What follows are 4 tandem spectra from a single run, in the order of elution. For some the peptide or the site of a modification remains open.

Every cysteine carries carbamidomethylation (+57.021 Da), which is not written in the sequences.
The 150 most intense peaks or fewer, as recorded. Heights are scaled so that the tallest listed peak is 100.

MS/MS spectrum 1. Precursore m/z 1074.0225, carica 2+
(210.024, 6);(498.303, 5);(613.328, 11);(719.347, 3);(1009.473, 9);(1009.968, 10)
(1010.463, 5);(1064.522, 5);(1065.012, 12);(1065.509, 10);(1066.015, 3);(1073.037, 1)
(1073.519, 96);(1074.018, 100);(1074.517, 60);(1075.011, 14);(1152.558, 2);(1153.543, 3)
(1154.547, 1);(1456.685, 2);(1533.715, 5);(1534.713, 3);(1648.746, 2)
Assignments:
y6+ 719.347
y12+ 1533.715
y13+ +D 1648.746
b4+ 498.303
b5+ +D 613.328
p-H2O++ 1064.522
p-NH3++ 1065.012
p++ 1073.519
p-NH3++ isotope 1065.509
p-NH3++ 2nd isotope 1066.015
p++ isotope 1074.018
p++ 2nd isotope 1074.517
p++ 3rd isotope 1075.011
y12+ isotope 1534.713
Possible peptides: {"LRLDDWELRDDVQNACK isolated at M+1": 0.60}

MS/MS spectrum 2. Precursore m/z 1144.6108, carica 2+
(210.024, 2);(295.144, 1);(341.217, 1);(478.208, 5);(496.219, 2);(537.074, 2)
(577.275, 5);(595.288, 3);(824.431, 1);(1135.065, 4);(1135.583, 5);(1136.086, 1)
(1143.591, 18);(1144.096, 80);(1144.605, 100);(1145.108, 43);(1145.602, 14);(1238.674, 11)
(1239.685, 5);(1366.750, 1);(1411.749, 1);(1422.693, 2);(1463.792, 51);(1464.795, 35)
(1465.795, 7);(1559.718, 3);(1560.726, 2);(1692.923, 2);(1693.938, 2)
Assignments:
y12+ 1238.674
y14+ +GA 1366.750
y15+ +P 1463.792
y17+ +TK 1692.923
b2+ +FF 295.144
b4+ +NS 496.219
b5+ +V 595.288
b7+ +TK 824.431
b4-H2O+ 478.208
b5-H2O+ 577.275
y12+ isotope 1239.685
y15+ isotope 1464.795
y15+ 2nd isotope 1465.795
y17+ isotope 1693.938
Possible peptides: {"FFNSVTKPGAPAANVGLLEQAR isolated at M+1": 0.90}
Modified residues: none
Calculated monoisotopic mass: 2286.2121 Da
Protein's organism: Pseudomonas putida
Order not fixed by the main ion series: N3-S4, T6-K7, G9-A10, P11-R22

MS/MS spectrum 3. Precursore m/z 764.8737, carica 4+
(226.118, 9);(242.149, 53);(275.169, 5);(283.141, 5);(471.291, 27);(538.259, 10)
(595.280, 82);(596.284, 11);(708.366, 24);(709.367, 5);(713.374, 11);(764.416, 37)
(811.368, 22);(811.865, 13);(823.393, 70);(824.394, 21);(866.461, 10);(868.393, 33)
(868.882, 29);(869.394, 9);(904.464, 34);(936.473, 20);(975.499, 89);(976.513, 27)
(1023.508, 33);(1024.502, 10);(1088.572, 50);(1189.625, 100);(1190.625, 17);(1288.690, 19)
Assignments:
y4+ 538.259
y5+ +G 595.280
y6+ +L 708.366
y7+ +D 823.393
y8+ +I 936.473
y9+ +S 1023.508
y5+ isotope 596.284
y6+ isotope 709.367
y7+ isotope 824.394
y9+ isotope 1024.502
Possible peptides: {"ALPSSFQGAFLHSAEFDNLSIDLGTFDR isolated at M+1": 0.25, "ALPSSFQGAFLHSAEFDNLSLDLGTFDR isolated at M+1": 0.25}
The I/L forms fit the peaks equally well.

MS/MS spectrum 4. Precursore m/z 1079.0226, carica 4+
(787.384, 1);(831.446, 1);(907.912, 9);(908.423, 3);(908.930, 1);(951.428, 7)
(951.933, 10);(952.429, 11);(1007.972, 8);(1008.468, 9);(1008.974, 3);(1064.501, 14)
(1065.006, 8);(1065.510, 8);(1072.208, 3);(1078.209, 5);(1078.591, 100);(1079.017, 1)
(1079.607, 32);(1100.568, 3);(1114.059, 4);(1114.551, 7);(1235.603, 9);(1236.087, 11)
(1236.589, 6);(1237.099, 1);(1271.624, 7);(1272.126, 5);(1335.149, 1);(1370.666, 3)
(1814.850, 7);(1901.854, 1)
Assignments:
y15+ 1814.850
y15++ 907.912
y16+ +S 1901.854
y16++ 951.428
y17++ +L 1007.972
y18++ +L 1064.501
y19++ +V 1114.059
y22++ +GDA 1235.603
y24++ +QA 1335.149
y25++ +A 1370.666
y30+++ 1114.551
y16++ isotope 951.933
y16++ 2nd isotope 952.429
y17++ isotope 1008.468
y17++ 2nd isotope 1008.974
y18++ isotope 1065.006
y18++ 2nd isotope 1065.510
Possible peptides: {"VKTLDDAVQQCAELAQAGDAVLLSPACASLDMFKNFEER isolated at M+2": 0.55}

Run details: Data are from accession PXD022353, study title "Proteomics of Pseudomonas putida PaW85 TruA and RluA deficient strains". Biological source: Pseudomonas putida KT2440. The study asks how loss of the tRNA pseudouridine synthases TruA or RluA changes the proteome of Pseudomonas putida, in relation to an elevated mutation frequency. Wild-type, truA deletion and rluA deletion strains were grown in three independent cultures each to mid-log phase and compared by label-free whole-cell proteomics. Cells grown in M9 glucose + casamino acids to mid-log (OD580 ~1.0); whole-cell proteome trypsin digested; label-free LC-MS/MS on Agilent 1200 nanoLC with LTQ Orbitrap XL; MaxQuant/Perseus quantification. Peptides were generated by digestion with trypsin. Data acquired on LTQ Orbitrap XL.